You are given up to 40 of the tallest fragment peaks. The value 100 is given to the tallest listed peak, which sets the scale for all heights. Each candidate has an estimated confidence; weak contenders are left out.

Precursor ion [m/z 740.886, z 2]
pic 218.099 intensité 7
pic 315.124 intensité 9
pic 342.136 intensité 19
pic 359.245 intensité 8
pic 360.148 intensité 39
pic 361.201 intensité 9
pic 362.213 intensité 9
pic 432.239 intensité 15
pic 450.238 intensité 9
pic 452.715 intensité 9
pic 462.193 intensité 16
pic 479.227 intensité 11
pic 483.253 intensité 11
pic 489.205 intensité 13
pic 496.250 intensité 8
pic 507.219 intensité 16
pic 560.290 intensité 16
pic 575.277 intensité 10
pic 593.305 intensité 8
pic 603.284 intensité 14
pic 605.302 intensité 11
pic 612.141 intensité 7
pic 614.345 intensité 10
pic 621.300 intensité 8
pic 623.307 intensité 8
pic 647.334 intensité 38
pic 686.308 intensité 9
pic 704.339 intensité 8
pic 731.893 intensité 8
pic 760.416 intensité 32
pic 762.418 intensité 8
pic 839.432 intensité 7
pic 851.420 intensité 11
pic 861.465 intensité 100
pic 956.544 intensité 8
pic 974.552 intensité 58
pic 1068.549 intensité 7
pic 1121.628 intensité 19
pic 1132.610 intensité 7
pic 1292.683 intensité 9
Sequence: STGNFLTLSQAVDK
Match confidence: 0.99
Molecular formula: C64H105N17O23
Cleavages seen: 7 of 13
Protein match: Leucine--tRNA ligase, cytoplasmic (Lars1, Q8BMJ2)
Protein positions: 722-735
Observed mass: 1479.757 Da
Peak identities: 861.465 -> y_8; 974.552 -> y_9; 360.148 -> b_4; 647.334 -> y_6; 760.416 -> y_7; 1121.628 -> y_10; 342.136 -> b_4-H2O; 507.219 -> b_5; 432.239 -> y_4; 603.284 -> b_6-NH3; 489.205 -> b_5-H2O; 479.227 -> a_5; 1292.683 -> y_12; 956.544 -> y_9-H2O

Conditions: Sample: Mus musculus. Conditions of this sample: material: spleen macrophages; health: beta-thalassemia; genotype: Hbbth3/+ (heterozygous beta1/beta2 globin deletion). Proteins were proteolysed with trypsin. The instrument in this experiment was timsTOF Pro 2.